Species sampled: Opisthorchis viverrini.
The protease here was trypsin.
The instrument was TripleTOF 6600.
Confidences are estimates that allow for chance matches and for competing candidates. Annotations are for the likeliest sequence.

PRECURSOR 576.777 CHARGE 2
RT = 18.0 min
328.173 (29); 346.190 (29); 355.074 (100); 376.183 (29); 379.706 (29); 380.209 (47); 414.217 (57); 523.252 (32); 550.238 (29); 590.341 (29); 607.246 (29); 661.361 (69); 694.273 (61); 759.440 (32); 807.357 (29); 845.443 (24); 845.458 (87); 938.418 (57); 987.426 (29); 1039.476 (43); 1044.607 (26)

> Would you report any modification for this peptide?
Yes, list carbamidomethylation on C7.

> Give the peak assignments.
694.273 y6; 938.418 y8; 1039.476 y9; 328.173 b3-H2O; 346.190 b3; 550.238 y4; 607.246 y5; 807.357 y7

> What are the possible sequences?
  ITMLSGC[Carbamidomethyl]NEK 0.99

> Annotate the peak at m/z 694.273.
The signal at m/z 694.273 is annotated y6: the last 6 residues (SGCNEK), charge 1+.